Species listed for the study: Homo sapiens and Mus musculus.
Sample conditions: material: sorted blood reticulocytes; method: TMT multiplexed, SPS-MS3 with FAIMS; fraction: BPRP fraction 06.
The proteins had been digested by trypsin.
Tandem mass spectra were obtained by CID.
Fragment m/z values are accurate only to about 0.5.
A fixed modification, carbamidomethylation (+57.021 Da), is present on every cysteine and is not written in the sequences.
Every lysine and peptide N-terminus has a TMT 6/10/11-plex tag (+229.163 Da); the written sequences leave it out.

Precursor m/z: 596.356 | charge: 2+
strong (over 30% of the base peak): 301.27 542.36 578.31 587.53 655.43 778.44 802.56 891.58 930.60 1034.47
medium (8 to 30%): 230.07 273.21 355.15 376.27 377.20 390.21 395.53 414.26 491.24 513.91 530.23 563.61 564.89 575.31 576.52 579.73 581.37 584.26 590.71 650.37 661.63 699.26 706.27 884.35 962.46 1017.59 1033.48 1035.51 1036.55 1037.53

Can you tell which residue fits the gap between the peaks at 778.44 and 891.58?
Gap of 113.14 observed, consistent with residue mass 113.08 for leucine or isoleucine (L/I).

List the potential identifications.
{"ALQLFQSR": "very high"}

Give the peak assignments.
- 273.21: a1
- 301.27: b1
- 390.21: y3
- 414.26: b2
- 542.36: b3
- 587.53: precursor-18^2
- 650.37: y5
- 655.43: b4
- 778.44: y6
- 802.56: b5
- 891.58: y7
- 930.60: b6
- 1017.59: b7